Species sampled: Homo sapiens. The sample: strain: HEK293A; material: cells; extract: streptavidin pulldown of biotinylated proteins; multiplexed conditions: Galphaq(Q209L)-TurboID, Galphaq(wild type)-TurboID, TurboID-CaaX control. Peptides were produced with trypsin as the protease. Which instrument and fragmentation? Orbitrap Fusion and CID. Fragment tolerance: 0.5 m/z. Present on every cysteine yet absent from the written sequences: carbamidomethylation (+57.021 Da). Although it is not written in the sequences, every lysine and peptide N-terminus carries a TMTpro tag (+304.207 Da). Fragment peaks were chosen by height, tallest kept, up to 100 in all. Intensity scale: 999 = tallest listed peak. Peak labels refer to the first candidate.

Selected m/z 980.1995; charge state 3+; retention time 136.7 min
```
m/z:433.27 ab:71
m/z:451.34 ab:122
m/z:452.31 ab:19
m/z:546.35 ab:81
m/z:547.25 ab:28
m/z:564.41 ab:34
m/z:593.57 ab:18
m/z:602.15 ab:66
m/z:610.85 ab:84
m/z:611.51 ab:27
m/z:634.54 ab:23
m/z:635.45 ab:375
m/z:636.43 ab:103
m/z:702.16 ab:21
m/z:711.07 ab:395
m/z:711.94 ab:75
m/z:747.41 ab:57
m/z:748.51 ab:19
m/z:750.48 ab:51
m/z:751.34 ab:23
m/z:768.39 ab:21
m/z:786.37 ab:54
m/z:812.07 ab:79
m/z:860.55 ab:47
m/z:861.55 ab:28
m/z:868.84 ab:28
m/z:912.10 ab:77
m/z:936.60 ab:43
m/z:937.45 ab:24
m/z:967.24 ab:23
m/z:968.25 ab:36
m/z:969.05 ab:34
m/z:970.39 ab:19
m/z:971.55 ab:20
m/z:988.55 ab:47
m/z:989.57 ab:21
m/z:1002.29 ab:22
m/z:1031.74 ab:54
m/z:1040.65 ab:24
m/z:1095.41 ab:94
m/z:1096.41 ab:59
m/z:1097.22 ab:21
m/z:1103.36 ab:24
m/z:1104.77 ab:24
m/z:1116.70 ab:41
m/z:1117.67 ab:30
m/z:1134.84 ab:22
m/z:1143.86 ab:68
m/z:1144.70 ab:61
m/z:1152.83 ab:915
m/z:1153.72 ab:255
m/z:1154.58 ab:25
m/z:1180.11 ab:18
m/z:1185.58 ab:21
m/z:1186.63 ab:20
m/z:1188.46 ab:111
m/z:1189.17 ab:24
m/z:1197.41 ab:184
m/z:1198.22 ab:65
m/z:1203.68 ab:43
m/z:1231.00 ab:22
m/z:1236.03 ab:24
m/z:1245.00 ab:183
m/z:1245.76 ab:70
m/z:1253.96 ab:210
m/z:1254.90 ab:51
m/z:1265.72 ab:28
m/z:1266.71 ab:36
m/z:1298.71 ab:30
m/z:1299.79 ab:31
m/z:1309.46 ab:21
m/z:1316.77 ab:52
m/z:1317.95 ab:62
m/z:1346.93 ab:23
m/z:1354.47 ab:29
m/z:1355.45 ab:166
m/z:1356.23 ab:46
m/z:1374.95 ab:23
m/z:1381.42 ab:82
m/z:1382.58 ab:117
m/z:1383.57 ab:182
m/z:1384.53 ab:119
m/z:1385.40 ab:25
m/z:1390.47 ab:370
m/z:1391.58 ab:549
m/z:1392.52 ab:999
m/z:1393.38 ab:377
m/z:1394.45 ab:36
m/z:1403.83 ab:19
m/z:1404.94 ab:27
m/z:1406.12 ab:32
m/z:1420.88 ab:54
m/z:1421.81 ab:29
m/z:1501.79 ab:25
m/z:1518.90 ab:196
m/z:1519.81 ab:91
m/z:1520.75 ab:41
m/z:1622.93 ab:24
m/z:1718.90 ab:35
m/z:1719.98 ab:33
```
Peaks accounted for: 451.34 is y1, 564.41 is y2, 635.45 is y3, 750.48 is y4, 936.60 is y6, 610.85 is y8^2+, 1420.88 is y10, 711.07 is y10^2+, 768.39 is y11^2+, 1622.93 is y12, 812.07 is y12^2+, 912.10 is y14^2+, 1197.41 is y19^2+, 1253.96 is y20^2+, 546.35 is b2, 747.41 is b4, 860.55 is b5, 988.55 is b6, 1116.70 is b7, 1316.77 is b9, 1403.83 is b10, 1518.90 is b11, 1718.90 is b13, 1095.41 is b17^2+, 1152.83 is b18^2+, 1298.71 is b9-H2O, 1188.46 is b19^2+ or y19-H2O^2+, 1245.00 is b20^2+ or y20-H2O^2+, 452.31 is y1 iso1, 547.25 is b2 iso1, 636.43 is y3 iso1, 748.51 is b4 iso1, 751.34 is y4 iso1, 937.45 is y6 iso1, 989.57 is b6 iso1, 1117.67 is b7 iso1, 1421.81 is y10 iso1, 1519.81 is b11 iso1, 1719.98 is b13 iso1
Assignment: QISNLQQSISDAEQRGEN(deam)ALK - firm, 99%
Mods: deamidation on N18
Molecular formula: C111[13C]14H210N32[15N]4O44
Explained intensity: 45%
Bonds covered: 15 of 20
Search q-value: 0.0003
Taxon: Homo sapiens
Observed mass: 2937.577 Da
Order not fixed by the main ion series: S3-N4, S8-I9, A12-E13, Q14-R15, G16-E17